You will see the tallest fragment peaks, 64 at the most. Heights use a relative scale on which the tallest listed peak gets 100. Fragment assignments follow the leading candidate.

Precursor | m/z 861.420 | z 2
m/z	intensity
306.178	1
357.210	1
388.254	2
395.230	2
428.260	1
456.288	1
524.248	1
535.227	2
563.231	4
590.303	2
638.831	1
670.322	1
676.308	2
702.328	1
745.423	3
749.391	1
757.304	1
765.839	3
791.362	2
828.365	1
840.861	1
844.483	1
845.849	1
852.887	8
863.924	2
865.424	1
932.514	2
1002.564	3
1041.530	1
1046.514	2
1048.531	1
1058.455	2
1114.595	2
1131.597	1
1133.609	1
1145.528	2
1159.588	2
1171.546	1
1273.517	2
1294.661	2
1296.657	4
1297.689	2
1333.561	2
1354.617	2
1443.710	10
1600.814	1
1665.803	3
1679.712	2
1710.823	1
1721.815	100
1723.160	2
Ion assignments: y3 +LQK at 388.254; y5 +SD at 590.303; y9 at 1046.514; y10 +I at 1159.588; y11 +H at 1296.657; y12 +F at 1443.710; b4 at 563.231; b5 +I at 676.308; a4 at 535.227; parent-17(2+) at 852.887; parent at 1721.815
Candidates, best first:
1. YDFHINVENSDLQK 90%
PTMs: none; Calculated monoisotopic mass: 1720.8057 Da; Share of listed intensity explained: 67%; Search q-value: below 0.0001; Protein match: Translocation and assembly module TamB C-terminal domain-containing protein (SAMN05444388_10262, A0A1M5IEC4); Organism: Flavobacterium johnsoniae
Probable second peptide in the scan: NIAQYEASVSNNVAIK/2 at m/z 860.95, with y7 at 745.423; y8 at 844.483; y11 at 1131.597; y12 at 1294.661

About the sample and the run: The sample was sourced from Flavobacterium johnsoniae. Outer membrane fractions of Flavobacterium johnsoniae wild type and lolA1 or lolB1 deletion strains grown in rich CYE medium were compared by label-free proteomics. The aim was to see which outer membrane proteins and lipoproteins, especially gliding and Type IX secretion components, depend on LolA1 and LolB1. Proteolysis was carried out with trypsin. Spectra were acquired on timsTOF Pro.